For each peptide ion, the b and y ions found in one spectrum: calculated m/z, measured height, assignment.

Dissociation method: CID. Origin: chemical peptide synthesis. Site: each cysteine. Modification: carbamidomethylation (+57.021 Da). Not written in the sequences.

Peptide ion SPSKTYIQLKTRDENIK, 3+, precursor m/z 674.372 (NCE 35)
260.197  2 y2
272.124  2 b3
374.240  6 y3
400.219  5 b4
438.233  2 y7 2+
453.240  2 b8 2+
501.267  4 b5
502.280  4 y8 2+
503.282  16 y4
509.782  1 b9 2+
558.822  4 y9 2+
573.830  2 b10 2+
618.309  4 y5
622.852  6 y10 2+
624.353  2 b11 2+
664.330  6 b6
679.394  3 y11 2+
759.917  26 b13 2+
760.925  37 y12 2+
774.410  6 y6
777.414  4 b7
811.449  100 y13 2+
824.439  9 b14 2+
875.458  57 y7
881.460  15 b15 2+
905.473  3 b8
919.013  51 y15 2+
938.002  25 b16 2+
967.539  1 y16 2+
1003.553  3 y8
1018.557  4 b9
1116.637  3 y9

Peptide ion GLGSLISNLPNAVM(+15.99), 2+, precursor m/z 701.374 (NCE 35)
228.134  4 b3
265.122  10 y2
336.159  5 y3
428.250  10 b5
450.202  1 y4
541.334  49 b6
547.254  100 y5
628.366  28 b7
660.339  27 y6
742.409  12 b8
774.381  11 y7
855.493  63 b9
861.413  94 y8
952.546  4 b10
974.498  9 y9
1066.589  9 b11
1087.582  2 y10
1137.626  17 b12
1174.614  5 y11
1236.695  59 b13

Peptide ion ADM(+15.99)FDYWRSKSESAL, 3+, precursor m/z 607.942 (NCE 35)
187.071  3 b2
203.139  1 y2
334.107  7 b3
439.241  3 y8 2+
481.175  2 b4
506.246  5 y5
532.280  11 y9 2+
551.227  5 b8 2+
594.743  1 b9 2+
596.202  12 b5
613.812  7 y10 2+
671.325  34 y11 2+
721.373  4 y7
744.859  100 y12 2+
759.265  3 b6
766.827  3 b12 2+
810.343  7 b13 2+
818.377  82 y13 2+
845.862  37 b14 2+
875.891  17 y14 2+
877.474  3 y8
945.345  2 b7
1101.446  2 b8

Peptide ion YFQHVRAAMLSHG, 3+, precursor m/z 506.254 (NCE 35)
213.098  5 y2
288.632  1 b4 2+
300.130  4 y3
311.139  9 b2
413.214  6 y4
416.217  11 b6 2+
421.719  20 y8 2+
439.198  8 b3
451.735  17 b7 2+
471.253  19 y9 2+
487.254  38 b8 2+
539.782  54 y10 2+
544.255  10 y5
552.774  10 b9 2+
576.257  8 b4
603.812  100 y11 2+
609.316  14 b10 2+
615.292  3 y6
652.832  24 b11 2+
675.325  5 b5
677.346  32 y12 2+
686.329  6 y7
842.430  2 y8
941.499  1 y9